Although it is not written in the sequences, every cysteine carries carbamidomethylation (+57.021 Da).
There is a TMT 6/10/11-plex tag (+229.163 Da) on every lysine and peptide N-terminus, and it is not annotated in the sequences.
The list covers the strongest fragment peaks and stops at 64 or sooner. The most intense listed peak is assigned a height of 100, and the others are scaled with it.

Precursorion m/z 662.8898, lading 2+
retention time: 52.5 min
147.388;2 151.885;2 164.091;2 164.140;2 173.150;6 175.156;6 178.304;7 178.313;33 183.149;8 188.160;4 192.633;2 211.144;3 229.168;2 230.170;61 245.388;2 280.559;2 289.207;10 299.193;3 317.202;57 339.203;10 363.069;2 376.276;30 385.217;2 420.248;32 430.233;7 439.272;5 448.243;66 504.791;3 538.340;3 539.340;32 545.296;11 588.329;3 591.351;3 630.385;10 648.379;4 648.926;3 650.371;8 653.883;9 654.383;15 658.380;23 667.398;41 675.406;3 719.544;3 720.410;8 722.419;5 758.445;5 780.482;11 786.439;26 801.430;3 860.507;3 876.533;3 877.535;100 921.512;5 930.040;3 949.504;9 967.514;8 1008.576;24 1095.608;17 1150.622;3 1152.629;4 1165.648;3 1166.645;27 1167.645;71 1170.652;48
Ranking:
  SMPIQYK - 99%
Elemental formula: C55[13C]8H103N11[15N]2O15S
Mass error: +1.8 ppm
Share of listed intensity explained: 66%
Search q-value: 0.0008
Measured neutral mass: 1323.765 Da
Termini: one end was not made by the enzyme
Residues the ladder does not order: none
Explained peaks:
147.388;2[none] 151.885;2[none] 164.091;2[none] 164.140;2[none] 173.150;6[none] 175.156;6[none] 178.304;7[none] 178.313;33[none] 183.149;8[int(PI-CO)] 188.160;4[none] 192.633;2[none] 211.144;3[int(PI)] 229.168;2[none] 230.170;61[tag ion] 245.388;2[none] 280.559;2[none] 289.207;10[a1] 299.193;3[none] 317.202;57[b1] 339.203;10[int(PIQ)] 363.069;2[none] 376.276;30[y1] 385.217;2[none] 420.248;32[a2] 430.233;7[b2-H2O] 439.272;5[y5++] 448.243;66[b2] 504.791;3[y6++] 538.340;3[none] 539.340;32[y2] 545.296;11[b3] 588.329;3[none] 591.351;3[none] 630.385;10[a4] 648.379;4[none] 648.926;3[none] 650.371;8[y3-NH3] 653.883;9[precursor-H2O++] 654.383;15[none] 658.380;23[b4] 667.398;41[y3] 675.406;3[none] 719.544;3[none] 720.410;8[none] 722.419;5[none] 758.445;5[a5] 780.482;11[y4] 786.439;26[b5] 801.430;3[none] 860.507;3[y5-NH3] 876.533;3[none] 877.535;100[y5] 921.512;5[a6] 930.040;3[none] 949.504;9[b6] 967.514;8[none] 1008.576;24[y6] 1095.608;17[none] 1150.622;3[none] 1152.629;4[none] 1165.648;3[none] 1166.645;27[none] 1167.645;71[none] 1170.652;48[none]

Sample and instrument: The sample was taken from Arabidopsis thaliana. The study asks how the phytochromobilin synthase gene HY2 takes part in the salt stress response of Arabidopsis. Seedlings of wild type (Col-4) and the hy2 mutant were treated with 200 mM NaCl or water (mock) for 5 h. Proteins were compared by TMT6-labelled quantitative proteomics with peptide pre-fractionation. Conditions of this sample: strain: Col-4; material: seedlings; genotype: wild type; medium: half-strength Murashige and Skoog, 1% sucrose, agar; fraction: 5. enzyme=trypsin. Instrument: Orbitrap Fusion Lumos; fragmentation: HCD.